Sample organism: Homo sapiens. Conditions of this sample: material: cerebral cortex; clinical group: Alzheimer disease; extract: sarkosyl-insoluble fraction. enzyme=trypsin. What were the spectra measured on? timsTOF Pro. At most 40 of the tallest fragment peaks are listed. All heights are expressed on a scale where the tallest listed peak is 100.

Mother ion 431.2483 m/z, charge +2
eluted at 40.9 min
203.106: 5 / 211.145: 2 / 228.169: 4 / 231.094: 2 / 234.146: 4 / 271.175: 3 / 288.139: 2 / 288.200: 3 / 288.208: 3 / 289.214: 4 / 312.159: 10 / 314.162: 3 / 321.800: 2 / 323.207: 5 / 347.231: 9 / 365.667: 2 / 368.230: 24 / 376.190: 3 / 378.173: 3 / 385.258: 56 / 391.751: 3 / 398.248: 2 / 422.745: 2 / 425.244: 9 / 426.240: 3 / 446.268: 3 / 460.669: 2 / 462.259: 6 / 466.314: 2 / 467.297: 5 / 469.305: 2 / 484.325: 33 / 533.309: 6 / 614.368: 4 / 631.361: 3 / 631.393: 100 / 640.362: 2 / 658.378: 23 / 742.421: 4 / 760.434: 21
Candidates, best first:
1) TEFVPLR 99%
Molecular formula: C40H64N10O11
Monoisotopic mass: 860.4756 Da
Precursor mass error: +7.5 ppm
Explained intensity: 71%
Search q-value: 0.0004
Organism: Homo sapiens
Ions assigned:
y5: 631.39
y3: 385.26
y4: 484.33
y3-NH3: 368.23
y6: 760.43
y4-NH3: 467.30
a2: 203.11
y5-NH3: 614.37
y6-H2O: 742.42
y2-NH3: 271.18
y2: 288.20
int. EFV: 376.19
b3: 378.17
b2: 231.09
int. PL: 211.15
y4-H2O: 466.31